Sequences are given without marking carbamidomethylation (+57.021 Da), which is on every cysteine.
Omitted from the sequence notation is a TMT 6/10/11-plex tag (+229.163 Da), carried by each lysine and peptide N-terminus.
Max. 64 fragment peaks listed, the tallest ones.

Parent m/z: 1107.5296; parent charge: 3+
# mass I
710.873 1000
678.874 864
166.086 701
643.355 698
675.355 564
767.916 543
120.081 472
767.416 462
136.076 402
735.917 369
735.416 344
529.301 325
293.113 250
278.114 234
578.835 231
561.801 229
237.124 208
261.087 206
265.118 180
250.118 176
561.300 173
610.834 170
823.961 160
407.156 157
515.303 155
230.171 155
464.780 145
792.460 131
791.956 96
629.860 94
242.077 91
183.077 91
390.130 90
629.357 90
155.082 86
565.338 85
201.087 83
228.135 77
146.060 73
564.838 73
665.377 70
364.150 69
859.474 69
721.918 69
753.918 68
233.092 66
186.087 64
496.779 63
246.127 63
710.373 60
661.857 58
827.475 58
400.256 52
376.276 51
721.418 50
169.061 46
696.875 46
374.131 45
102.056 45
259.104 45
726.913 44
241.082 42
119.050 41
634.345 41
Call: M[Oxidation]KEEEVEALLAGQEDSNGCINYEAF (very likely)
Elemental formula: C136[13C]8H224N32[15N]2O51S2
Theoretical neutral mass: 3319.5630 Da
Source protein: Myosin light chain 1/3, skeletal muscle isoform (Myl1, P05977)
Protein positions: 157-181
Protein's organism: Mus musculus
Precursor neutral mass: 3319.567 Da
Peptide ends: one end was not made by the enzyme
Identified fragments:
immonium E: 102.06
immonium F: 120.08
immonium Y: 136.08
y1: 166.09
cleaved tag: 230.17
y2: 237.12
int(SNG): 259.10
int(YEA): 364.15
int(DSNG): 374.13
int(NYE): 407.16
b4++: 496.78
b5++: 561.30
b5++ iso1: 561.80
b6++: 610.83
b7++: 675.36
b8++: 710.87
b9++: 767.42
b9++ iso1: 767.92
b10++: 823.96
b11++: 859.47

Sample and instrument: Origin (species): Mus musculus. Recorded for this sample: strain: C57BL/6 background; material: tibialis anterior muscle; health: mixed: healthy and Duchenne muscular dystrophy models; time: 16 weeks of age; multiplexed genotypes: wild type, mdx, mdx52 (3 mice each); fraction: IEF fraction 01. The proteins were cleaved with trypsin. Acquisition: HCD on Q Exactive.